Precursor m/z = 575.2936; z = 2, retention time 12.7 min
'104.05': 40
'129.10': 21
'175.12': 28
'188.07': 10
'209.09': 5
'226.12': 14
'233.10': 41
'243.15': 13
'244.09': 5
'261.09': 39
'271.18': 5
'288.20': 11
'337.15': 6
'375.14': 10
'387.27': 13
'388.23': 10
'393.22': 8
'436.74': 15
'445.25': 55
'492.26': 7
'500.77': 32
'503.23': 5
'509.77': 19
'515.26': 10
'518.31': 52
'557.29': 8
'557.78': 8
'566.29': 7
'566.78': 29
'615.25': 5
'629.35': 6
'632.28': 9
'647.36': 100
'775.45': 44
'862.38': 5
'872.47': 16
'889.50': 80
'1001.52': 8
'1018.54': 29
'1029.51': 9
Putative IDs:
1) MENKEMVIR (almost certain)
PTMs: none
Formula: C47H84N14O15S2
Mass error: +3.9 ppm
Explained intensity: 87%
Protein: Uncharacterized conserved protein YloU, alkaline shock protein (Asp23) family (SAMN02745219_01777, A0A1M6GLP0)
Neutral mass: 1148.573 Da
Cleavage: one end was not made by the enzyme
Fragment assignments:
- imm(M), 104.05
- y1, 175.12
- a2, 233.10
- internal NK, 243.15
- internal EN, 244.09
- b2, 261.09
- y2-NH3, 271.18
- y2, 288.20
- b3, 375.14
- y3, 387.27
- y6^2, 388.23
- y7-NH3^2, 436.74
- y7^2, 445.25
- y8-H2O^2, 500.77
- b4, 503.23
- y8^2, 509.77
- y4, 518.31
- p-H2O^2, 566.29
- p-NH3^2, 566.78
- b5-NH3, 615.25
- y5-H2O, 629.35
- b5, 632.28
- y5, 647.36
- y6, 775.45
- b7, 862.38
- y7-NH3, 872.47
- y7, 889.50
- y8-NH3, 1001.52
- y8, 1018.54

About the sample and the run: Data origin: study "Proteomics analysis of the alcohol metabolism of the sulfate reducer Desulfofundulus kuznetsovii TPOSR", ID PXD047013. The sample was taken from Desulfofundulus sp. TPOSR. The sample: strain: TPOSR (DSM 110707); genome: GCF_011393055.1; material: cells; treatment: methanol (20 mM) as electron donor; time: mid-exponential phase. Digestion enzyme: trypsin. Data were collected with HCD fragmentation on Orbitrap Exploris 480.